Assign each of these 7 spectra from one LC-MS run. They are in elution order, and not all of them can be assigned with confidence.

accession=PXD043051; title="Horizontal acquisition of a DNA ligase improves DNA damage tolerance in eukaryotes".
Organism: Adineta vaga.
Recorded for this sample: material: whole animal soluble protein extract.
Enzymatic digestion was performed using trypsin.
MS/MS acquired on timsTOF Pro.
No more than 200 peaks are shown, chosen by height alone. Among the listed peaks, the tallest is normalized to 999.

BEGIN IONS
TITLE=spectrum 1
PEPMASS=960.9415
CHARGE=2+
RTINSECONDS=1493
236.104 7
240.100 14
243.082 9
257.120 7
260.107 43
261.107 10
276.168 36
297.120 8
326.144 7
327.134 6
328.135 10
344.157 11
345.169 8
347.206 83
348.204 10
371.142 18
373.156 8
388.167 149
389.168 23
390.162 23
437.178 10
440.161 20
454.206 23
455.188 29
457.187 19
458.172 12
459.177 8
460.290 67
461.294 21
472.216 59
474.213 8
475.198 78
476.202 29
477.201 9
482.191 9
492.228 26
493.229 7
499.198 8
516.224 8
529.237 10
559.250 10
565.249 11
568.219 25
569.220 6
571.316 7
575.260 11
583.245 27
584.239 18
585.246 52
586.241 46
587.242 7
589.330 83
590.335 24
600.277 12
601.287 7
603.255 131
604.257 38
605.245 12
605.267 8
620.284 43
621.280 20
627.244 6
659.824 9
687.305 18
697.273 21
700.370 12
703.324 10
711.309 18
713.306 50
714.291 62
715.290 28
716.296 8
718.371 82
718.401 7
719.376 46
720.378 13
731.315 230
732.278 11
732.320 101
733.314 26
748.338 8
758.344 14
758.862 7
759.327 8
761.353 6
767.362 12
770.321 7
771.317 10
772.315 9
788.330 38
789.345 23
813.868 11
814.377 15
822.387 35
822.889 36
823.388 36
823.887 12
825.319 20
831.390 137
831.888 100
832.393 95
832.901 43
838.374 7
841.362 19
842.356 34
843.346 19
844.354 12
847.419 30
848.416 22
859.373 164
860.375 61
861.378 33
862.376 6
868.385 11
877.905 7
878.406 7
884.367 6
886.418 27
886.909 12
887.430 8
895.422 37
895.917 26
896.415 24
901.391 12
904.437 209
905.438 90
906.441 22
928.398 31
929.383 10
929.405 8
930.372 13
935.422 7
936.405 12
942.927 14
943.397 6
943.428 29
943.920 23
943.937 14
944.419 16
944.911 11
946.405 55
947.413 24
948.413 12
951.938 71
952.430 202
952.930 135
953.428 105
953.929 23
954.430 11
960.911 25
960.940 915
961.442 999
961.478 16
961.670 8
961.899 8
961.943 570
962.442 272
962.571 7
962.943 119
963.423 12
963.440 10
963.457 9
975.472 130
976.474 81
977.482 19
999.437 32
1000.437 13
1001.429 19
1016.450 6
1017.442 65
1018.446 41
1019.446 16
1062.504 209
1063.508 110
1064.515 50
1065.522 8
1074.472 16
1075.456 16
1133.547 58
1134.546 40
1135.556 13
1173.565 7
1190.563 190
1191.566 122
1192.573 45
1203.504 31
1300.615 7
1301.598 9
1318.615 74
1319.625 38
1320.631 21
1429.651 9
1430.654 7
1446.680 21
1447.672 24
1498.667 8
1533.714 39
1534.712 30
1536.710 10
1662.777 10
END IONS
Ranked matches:
1. MQQSQQGASAGEEELAT(fo)K (probable, 85%)
Modified residues: formylation on T17 | Mass error: +8.0 ppm
Fragment assignments: y5 (589.330) | y6 (718.371) | y7 (847.419) | y8 (904.437) | y9 (975.472) | y10 (1062.504) | y11 (1133.547) | y12 (1190.563) | y13 (1318.615) | y13^2+ (659.824) | y14 (1446.680) | y15 (1533.714) | y15^2+ (767.362) | y16^2+ (831.390) | y17^2+ (895.422) | b2 (260.107) | b3 (388.167) | b4 (475.198) | b5 (603.255) | b6 (731.315) | b7 (788.330) | b8 (859.373) | b9 (946.405) | b10 (1017.442) | b11 (1074.472) | b12 (1203.504) | y5-H2O (571.316) | y6-H2O (700.370) | y8-H2O (886.418) | y13-H2O (1300.615) | y13-NH3 (1301.598) | y14-NH3 (1429.651) | y15-H2O^2+ (758.344) | y15-NH3^2+ (758.862) | y16-H2O^2+ (822.387) | y17-NH3^2+ (886.909) | b2-NH3 (243.082) | b3-NH3 (371.142) | b4-H2O (457.187) | b4-NH3 (458.172) | b5-H2O (585.246) | b5-NH3 (586.241) | b6-H2O (713.306) | b6-NH3 (714.291) | b7-H2O (770.321) | b7-NH3 (771.317) | b8-H2O (841.362) | b8-NH3 (842.356) | b9-H2O (928.398) | b9-NH3 (929.383) | b10-H2O (999.437) | a6 (703.324) | parent-H2O^2+ (951.938) | parent-NH3^2+ (952.430) | parent^2+ (960.940) | internal QQS (344.157) | internal QQSQ (472.216) | b3 13C (389.168) | b4 13C (476.202) | b4 13C2 (477.201) | b5-NH3 13C (587.242) | y5 13C (590.335) | b5 13C (604.257) | b6-NH3 13C (715.290) | b6-NH3 13C2 (716.296) | y6 13C (719.376) | y6 13C2 (720.378) | b6 13C (732.320) | b7-NH3 13C (772.315) | y16-H2O^2+ 13C (822.889) | y16-H2O^2+ 13C2 (823.388) | y16-H2O^2+ 13C3 (823.887) | y16^2+ 13C (831.888) | y16^2+ 13C2 (832.393) | y16^2+ 13C3 (832.901) | y7 13C (848.416) | b8 13C (860.375) | b8 13C2 (861.378) | b8 13C3 (862.376) | y17^2+ 13C (895.917) | y17^2+ 13C2 (896.415) | y8 13C (905.438) | y8 13C2 (906.441) | b9-H2O 13C (929.405) | b9 13C (947.413) | b9 13C2 (948.413) | parent-NH3^2+ 13C (952.930) | parent-NH3^2+ 13C2 (953.428) | parent-NH3^2+ 13C3 (953.929) | parent^2+ 13C (961.442) | y9 13C (976.474) | y9 13C2 (977.482) | b10-H2O 13C (1000.437) | b10 13C (1018.446) | b10 13C2 (1019.446) | y10 13C (1063.508) | y10 13C2 (1064.515) | y10 13C3 (1065.522) | y11 13C (1134.546) | y11 13C2 (1135.556) | y12 13C (1191.566) | y12 13C2 (1192.573) | y13 13C (1319.625) | y13 13C2 (1320.631) | y14-NH3 13C (1430.654) | y14 13C (1447.672) | y15 13C (1534.712)

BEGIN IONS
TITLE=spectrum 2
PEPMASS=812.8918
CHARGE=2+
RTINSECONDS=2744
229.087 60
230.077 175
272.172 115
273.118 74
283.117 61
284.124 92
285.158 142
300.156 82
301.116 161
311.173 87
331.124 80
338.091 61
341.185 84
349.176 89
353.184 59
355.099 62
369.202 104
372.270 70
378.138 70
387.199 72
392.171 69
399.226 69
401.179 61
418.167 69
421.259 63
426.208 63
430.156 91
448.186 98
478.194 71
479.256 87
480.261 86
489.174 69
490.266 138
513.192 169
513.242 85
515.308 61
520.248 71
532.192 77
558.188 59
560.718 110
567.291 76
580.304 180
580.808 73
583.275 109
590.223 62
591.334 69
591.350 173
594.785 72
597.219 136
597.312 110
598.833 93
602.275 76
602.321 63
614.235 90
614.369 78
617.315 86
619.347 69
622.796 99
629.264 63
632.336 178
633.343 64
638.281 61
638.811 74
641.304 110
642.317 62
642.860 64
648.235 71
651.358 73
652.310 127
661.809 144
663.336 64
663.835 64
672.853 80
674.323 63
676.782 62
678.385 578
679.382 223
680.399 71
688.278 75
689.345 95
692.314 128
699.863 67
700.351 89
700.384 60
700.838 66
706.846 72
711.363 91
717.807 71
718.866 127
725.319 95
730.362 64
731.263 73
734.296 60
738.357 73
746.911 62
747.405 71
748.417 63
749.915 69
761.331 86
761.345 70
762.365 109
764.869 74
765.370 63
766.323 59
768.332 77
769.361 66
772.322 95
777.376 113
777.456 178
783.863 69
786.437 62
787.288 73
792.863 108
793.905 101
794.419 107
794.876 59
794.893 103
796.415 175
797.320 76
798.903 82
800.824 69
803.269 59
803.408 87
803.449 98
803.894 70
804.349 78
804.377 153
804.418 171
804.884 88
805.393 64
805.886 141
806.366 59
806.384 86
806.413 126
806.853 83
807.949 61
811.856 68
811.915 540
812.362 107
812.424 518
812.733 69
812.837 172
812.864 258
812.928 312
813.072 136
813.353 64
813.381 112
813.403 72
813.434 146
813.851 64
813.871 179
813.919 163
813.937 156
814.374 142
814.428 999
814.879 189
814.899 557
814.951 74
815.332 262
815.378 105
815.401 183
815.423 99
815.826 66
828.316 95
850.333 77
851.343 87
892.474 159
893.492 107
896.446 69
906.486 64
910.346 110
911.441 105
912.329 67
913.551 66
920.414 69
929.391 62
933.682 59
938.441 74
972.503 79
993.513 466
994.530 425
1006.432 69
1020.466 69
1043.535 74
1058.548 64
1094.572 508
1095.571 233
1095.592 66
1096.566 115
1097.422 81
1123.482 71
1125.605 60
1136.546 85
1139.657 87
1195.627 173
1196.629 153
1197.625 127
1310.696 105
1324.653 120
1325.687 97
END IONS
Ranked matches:
1. NDAETTTDVAP(ox)SFIK (outside chance, 35%)
Fragment assignments: y6 (678.385) | y7 (777.456) | y8 (892.474) | y9 (993.513) | y10 (1094.572) | y11 (1195.627) | y12 (1324.653) | b2 (230.077) | b3 (301.116) | b4 (430.156) | y13-H2O^2+ (689.345) | b5-H2O (513.192) | b6-H2O (614.235) | b9-H2O (929.391) | a3 (273.118) | parent-H2O^2+ (803.894) | parent-NH3^2+ (804.377) | y6 13C (679.382) | parent-NH3^2+ 13C (804.884) | parent-NH3^2+ 13C2 (805.393) | y10 13C (1095.571) | y10 13C2 (1096.566) | y11 13C (1196.629) | y11 13C2 (1197.625)

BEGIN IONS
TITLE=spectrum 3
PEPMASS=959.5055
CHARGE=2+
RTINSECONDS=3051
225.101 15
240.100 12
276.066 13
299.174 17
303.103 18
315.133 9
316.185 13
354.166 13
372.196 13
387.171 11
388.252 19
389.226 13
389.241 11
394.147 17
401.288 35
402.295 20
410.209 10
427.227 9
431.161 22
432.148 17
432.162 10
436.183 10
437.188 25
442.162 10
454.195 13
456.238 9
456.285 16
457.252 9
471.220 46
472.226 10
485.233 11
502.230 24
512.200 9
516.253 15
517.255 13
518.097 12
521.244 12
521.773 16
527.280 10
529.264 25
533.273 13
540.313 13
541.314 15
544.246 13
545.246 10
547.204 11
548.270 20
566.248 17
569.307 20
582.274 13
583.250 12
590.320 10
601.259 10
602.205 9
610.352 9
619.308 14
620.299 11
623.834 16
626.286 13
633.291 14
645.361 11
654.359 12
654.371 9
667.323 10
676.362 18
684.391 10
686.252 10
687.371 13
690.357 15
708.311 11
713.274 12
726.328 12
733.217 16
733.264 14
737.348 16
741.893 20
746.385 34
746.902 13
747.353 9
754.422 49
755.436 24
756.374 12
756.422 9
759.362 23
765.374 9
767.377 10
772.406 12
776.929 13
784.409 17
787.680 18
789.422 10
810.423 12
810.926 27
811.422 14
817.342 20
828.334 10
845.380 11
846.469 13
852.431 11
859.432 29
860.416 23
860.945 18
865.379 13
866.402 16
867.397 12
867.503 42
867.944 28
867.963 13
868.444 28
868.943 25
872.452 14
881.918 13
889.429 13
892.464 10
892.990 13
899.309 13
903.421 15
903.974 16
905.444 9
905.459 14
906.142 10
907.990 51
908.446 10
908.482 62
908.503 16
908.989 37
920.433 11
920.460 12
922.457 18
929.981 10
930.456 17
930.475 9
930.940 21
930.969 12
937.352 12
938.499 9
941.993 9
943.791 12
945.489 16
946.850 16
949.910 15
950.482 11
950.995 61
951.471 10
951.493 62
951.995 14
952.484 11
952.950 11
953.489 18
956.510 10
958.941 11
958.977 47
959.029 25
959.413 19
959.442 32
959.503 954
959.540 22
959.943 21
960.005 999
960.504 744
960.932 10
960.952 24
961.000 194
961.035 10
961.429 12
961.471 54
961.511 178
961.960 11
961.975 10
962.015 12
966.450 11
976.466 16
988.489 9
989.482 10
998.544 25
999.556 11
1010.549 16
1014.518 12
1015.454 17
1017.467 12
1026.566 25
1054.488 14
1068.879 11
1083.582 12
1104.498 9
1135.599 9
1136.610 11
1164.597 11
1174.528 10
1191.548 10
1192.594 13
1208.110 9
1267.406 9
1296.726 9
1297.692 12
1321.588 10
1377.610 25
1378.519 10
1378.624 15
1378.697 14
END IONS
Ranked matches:
1. ALNQIDQHMITHDVLR(me) (outside chance, 35%)
Fragment assignments: y3 (401.288) | y6 (754.422) | y7 (867.503) | y8 (998.544) | y9 (1135.599) | y11 (1378.697) | y12^2+ (746.385) | y13^2+ (810.423) | b3 (299.174) | b4 (427.227) | b5 (540.313) | b8 (920.460) | b10 (1164.597) | b13^2+ (759.362) | b4-NH3 (410.209) | b8-NH3 (903.421) | a8 (892.464) | parent-H2O^2+ (950.482) | parent-NH3^2+ (950.995) | parent^2+ (959.503) | parent-NH3^2+ 13C (951.493) | parent-NH3^2+ 13C2 (951.995) | parent^2+ 13C (960.005) | parent^2+ 13C2 (960.504) | parent^2+ 13C3 (961.000) | y8 13C (999.556) | y9 13C (1136.610)

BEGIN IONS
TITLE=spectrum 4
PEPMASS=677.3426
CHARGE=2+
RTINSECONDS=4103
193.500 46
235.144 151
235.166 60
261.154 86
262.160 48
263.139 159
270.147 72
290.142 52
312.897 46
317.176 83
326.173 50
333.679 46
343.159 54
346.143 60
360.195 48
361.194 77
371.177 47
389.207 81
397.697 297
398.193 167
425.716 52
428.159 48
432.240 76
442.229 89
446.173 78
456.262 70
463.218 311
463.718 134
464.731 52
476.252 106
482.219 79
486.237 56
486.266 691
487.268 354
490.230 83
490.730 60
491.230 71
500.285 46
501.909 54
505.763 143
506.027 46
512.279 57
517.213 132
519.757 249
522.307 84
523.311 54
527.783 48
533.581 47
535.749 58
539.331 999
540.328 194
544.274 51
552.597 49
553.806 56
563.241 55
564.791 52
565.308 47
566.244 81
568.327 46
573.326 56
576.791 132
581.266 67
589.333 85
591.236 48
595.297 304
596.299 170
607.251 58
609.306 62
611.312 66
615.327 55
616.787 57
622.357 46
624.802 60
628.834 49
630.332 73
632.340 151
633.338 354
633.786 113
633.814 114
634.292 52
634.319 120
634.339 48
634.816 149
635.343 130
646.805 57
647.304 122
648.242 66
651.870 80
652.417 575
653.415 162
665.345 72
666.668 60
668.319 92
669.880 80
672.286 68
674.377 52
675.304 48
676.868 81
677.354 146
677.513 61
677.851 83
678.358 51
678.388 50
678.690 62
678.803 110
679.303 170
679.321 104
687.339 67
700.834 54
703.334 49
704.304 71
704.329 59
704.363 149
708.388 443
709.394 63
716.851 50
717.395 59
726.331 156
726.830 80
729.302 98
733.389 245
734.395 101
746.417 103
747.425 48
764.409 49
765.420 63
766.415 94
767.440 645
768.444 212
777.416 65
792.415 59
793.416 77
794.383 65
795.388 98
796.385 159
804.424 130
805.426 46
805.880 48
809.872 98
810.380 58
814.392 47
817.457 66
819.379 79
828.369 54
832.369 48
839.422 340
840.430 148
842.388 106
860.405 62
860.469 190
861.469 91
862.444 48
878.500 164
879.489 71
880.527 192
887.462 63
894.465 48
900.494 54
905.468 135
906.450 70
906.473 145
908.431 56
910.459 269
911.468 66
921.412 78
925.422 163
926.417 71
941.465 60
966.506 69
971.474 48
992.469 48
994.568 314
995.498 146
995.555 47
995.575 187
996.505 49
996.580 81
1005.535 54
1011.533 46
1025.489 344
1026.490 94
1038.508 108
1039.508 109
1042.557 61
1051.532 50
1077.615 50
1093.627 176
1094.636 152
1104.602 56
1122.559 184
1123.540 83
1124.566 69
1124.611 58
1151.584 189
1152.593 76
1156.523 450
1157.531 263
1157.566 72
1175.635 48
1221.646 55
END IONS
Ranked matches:
1. MVDFNLFPQNK picked at isotope +1 (probable, 90%)
Modified residues: none
Fragment assignments: y2 (261.154) | y3 (389.207) | y4 (486.266) | y5 (633.338) | y5^2+ (317.176) | y6 (746.417) | y7 (860.469) | y9 (1122.559) | y10 (1221.646) | y10^2+ (611.312) | b3 (346.143) | b5 (607.251) | parent-NH3^2+ (668.319) | y4 13C (487.268) | y6 13C (747.425) | y7 13C (861.469)

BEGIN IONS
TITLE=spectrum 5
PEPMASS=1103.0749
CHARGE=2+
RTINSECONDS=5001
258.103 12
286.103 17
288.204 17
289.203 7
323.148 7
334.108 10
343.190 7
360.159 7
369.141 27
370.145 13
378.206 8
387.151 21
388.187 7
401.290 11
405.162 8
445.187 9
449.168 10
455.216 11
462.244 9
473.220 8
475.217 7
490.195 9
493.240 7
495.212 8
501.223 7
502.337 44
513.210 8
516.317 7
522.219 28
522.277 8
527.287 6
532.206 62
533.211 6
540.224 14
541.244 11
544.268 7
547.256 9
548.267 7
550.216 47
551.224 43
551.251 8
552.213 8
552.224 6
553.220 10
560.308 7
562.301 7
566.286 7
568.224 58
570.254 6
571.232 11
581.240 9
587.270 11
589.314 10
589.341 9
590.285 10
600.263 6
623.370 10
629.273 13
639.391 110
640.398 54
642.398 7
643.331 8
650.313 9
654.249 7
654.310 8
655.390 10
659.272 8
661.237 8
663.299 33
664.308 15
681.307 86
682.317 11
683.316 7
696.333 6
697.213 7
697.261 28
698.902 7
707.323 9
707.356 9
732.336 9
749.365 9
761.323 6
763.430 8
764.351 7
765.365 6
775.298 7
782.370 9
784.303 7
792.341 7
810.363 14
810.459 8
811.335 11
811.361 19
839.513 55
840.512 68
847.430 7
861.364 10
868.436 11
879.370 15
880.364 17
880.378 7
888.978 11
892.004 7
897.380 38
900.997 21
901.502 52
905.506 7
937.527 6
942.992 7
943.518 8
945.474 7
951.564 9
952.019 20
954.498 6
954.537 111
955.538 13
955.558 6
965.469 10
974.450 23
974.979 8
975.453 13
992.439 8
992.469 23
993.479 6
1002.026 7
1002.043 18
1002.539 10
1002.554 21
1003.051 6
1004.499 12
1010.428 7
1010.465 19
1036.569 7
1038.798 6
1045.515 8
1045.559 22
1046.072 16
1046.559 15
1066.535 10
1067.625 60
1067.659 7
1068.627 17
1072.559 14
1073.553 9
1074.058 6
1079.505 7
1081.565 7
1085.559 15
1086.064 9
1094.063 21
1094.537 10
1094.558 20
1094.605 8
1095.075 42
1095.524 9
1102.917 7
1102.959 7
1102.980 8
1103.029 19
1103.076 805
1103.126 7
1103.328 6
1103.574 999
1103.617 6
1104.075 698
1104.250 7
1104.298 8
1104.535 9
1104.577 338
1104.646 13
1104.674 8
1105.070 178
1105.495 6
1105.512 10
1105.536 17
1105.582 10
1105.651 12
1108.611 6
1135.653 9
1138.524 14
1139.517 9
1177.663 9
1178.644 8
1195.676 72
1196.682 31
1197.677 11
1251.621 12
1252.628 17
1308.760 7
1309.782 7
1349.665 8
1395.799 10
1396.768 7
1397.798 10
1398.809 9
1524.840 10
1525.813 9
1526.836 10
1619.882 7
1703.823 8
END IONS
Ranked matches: no confident match

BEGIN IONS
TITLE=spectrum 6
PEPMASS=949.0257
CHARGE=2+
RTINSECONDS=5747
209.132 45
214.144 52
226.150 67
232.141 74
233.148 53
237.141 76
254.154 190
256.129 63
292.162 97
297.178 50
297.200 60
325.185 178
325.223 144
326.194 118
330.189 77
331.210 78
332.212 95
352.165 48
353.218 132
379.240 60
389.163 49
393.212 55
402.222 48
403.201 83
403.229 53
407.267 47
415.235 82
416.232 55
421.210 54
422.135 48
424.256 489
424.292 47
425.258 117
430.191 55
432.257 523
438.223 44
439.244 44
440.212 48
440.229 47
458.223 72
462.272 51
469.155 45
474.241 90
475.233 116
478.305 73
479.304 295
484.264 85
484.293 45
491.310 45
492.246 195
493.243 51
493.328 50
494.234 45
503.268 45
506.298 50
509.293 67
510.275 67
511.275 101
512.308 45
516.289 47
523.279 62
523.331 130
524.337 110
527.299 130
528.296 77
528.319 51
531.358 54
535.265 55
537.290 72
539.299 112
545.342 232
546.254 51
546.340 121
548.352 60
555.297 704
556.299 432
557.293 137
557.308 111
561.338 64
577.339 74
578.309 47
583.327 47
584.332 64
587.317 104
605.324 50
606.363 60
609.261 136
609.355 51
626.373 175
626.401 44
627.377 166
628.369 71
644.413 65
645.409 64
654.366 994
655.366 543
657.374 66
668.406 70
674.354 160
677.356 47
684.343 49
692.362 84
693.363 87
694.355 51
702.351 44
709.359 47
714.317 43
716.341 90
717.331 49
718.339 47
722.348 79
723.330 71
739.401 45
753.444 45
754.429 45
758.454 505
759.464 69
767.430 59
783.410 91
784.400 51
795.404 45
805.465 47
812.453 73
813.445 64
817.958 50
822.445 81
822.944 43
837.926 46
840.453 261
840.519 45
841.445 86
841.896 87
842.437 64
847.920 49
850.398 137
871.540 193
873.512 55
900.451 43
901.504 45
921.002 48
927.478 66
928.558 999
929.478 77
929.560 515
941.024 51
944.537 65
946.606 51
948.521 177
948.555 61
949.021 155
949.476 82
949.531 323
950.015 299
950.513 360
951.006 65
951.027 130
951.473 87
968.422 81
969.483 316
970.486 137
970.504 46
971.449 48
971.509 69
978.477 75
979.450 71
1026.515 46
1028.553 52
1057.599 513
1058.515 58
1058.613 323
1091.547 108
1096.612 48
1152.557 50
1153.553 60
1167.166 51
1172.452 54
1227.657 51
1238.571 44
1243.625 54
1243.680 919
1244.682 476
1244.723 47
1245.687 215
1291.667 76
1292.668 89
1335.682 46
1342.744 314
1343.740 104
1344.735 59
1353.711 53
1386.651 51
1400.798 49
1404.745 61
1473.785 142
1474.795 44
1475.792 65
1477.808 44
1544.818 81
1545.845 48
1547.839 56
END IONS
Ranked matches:
1. GPVVAMVWEGLNVITVGR (secure, 99%)
Modified residues: none | Mass error: +4.1 ppm
Fragment assignments: y2 (232.141) | y3 (331.210) | y4 (432.257) | y5 (545.342) | y6 (644.413) | y7 (758.454) | y8 (871.540) | y9 (928.558) | y10 (1057.599) | y11 (1243.680) | y12 (1342.744) | y13 (1473.785) | y14 (1544.818) | y15^2+ (822.445) | b3 (254.154) | b4 (353.218) | b5 (424.256) | b6 (555.297) | b7 (654.366) | b8 (840.453) | b9 (969.483) | b10 (1026.515) | y4-NH3 (415.235) | y5-NH3 (528.319) | y6-H2O (626.401) | y15-H2O^2+ (813.445) | b6-H2O (537.290) | b9-H2O (951.473) | b13-NH3 (1335.682) | a4 (325.223) | a6 (527.299) | a7 (626.373) | a8 (812.453) | parent^2+ (949.021) | b5 13C (425.258) | y5 13C (546.340) | b6 13C (556.299) | b6 13C2 (557.308) | b7 13C (655.366) | y7 13C (759.464) | y15^2+ 13C (822.944) | y9 13C (929.560) | b9 13C (970.486) | y11 13C (1244.682) | y11 13C2 (1245.687) | y12 13C (1343.740) | y12 13C2 (1344.735) | y13 13C (1474.795) | y13 13C2 (1475.792)

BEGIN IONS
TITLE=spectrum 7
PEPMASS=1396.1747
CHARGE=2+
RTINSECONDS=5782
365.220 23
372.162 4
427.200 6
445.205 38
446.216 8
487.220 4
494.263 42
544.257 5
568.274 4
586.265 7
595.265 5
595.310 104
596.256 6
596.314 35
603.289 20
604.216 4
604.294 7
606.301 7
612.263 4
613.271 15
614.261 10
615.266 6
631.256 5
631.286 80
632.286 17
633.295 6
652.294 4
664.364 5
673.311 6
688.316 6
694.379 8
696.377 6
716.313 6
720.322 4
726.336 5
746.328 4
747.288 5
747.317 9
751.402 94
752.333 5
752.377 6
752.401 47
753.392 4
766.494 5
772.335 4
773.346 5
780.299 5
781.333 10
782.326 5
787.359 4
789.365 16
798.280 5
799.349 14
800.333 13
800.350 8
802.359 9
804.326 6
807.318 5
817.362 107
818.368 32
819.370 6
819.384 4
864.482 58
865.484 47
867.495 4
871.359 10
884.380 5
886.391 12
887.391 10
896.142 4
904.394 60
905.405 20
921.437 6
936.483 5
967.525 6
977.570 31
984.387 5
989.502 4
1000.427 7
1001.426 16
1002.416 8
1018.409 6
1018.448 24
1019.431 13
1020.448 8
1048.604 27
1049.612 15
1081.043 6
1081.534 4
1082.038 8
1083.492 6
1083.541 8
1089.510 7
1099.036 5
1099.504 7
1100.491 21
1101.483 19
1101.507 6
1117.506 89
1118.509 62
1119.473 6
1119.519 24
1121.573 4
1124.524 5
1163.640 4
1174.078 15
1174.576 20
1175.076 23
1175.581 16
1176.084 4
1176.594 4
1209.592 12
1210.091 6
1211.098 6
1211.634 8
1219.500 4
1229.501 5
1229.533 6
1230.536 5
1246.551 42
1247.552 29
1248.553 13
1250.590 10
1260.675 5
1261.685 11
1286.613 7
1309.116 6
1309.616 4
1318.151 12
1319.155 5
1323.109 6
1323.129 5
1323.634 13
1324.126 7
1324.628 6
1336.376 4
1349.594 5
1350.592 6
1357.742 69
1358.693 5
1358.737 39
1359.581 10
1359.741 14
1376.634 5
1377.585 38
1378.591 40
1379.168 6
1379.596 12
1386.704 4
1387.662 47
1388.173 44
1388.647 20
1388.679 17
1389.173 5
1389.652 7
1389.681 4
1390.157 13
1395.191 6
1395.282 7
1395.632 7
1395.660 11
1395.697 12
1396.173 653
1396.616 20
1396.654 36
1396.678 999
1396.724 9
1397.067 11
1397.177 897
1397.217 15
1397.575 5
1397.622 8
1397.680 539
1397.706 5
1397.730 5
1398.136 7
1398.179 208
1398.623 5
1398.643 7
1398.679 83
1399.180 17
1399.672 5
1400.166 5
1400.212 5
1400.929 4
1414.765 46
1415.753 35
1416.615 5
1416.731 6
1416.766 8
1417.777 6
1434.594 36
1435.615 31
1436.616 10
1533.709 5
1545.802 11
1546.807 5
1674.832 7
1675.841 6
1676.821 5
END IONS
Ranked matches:
1. ASTNAWWSNVEMGPPDAILGVTEAFK (secure, 99%)
Modified residues: none | Mass error: +0.9 ppm
Fragment assignments: y3 (365.220) | y4 (494.263) | y5 (595.310) | y6 (694.379) | y7 (751.402) | y8 (864.482) | y9 (977.570) | y10 (1048.604) | y11 (1163.640) | y12 (1260.675) | y13 (1357.742) | y14 (1414.765) | y15 (1545.802) | y16 (1674.832) | y20^2+ (1081.043) | y21^2+ (1174.078) | y22^2+ (1209.592) | b5 (445.205) | b6 (631.286) | b7 (817.362) | b8 (904.394) | b9 (1018.448) | b10 (1117.506) | b11 (1246.551) | b12 (1377.585) | b13 (1434.594) | b5-H2O (427.200) | b6-H2O (613.271) | b6-NH3 (614.261) | b7-H2O (799.349) | b7-NH3 (800.333) | b8-H2O (886.391) | b9-H2O (1000.427) | b9-NH3 (1001.426) | b10-H2O (1099.504) | b10-NH3 (1100.491) | b11-NH3 (1229.533) | b12-H2O (1359.581) | b13-H2O (1416.615) | a6 (603.289) | a7 (789.365) | a10 (1089.510) | a12 (1349.594) | parent-NH3^2+ (1387.662) | parent^2+ (1396.173) | y5 13C (596.314) | a6 13C (604.294) | b6-NH3 13C (615.266) | b6 13C (632.286) | b6 13C2 (633.295) | y7 13C (752.401) | b7-H2O 13C (800.350) | b7 13C (818.368) | b7 13C2 (819.370) | y8 13C (865.484) | b8-H2O 13C (887.391) | b8 13C (905.405) | y10 13C (1049.612) | b10 13C (1118.509) | b10 13C2 (1119.519) | y21^2+ 13C (1174.576) | y21^2+ 13C2 (1175.076) | y21^2+ 13C3 (1175.581) | y22^2+ 13C (1210.091) | b11-NH3 13C (1230.536) | b11 13C (1247.552) | b11 13C2 (1248.553) | a12 13C (1350.592) | y13 13C (1358.737) | y13 13C2 (1359.741) | b12 13C (1378.591) | b12 13C2 (1379.596) | parent-NH3^2+ 13C (1388.173) | parent-NH3^2+ 13C2 (1388.679) | parent-NH3^2+ 13C3 (1389.173) | parent^2+ 13C (1396.678) | parent^2+ 13C2 (1397.177) | y15 13C (1546.807) | y16 13C (1675.841)